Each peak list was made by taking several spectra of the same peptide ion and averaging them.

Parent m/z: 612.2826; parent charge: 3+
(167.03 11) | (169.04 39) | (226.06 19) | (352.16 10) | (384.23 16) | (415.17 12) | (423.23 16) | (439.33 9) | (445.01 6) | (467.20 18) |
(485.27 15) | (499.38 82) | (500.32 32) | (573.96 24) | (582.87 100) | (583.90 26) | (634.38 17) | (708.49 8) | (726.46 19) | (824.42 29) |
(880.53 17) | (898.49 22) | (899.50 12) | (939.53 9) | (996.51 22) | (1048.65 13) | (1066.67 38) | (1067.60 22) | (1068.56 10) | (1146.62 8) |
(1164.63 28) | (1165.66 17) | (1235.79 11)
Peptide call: TEGGASPAPAGDGST[+79.9663]PVKR - 0.55; else TEGGASPAPAGDGS[+79.9663]TPVKR - 0.35
The peaks do not settle the modification site.
Peak identities for the leading candidate: 445.01 is y_13³⁺, 485.27 is b_6-H2O or y_10-H3PO4²⁺, 499.38 is y_4, 500.32 is y_4 iso1, 573.96 is y_11-H2O²⁺, 582.87 is y_11²⁺, 708.49 is b_16-H2O²⁺, 726.46 is y_7-H3PO4, 824.42 is y_7, 898.49 is y_9-H3PO4, 899.50 is y_9-H3PO4 iso1, 939.53 is y_8, 996.51 is y_9, 1066.67 is y_11-H3PO4, 1146.62 is y_11-H2O, 1164.63 is y_11, 1165.66 is y_11 iso1

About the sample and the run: Sample source (organism): Zea mays. Fragment ions were generated by HCD. Fragment masses are of low resolution, good to about 0.5 m/z.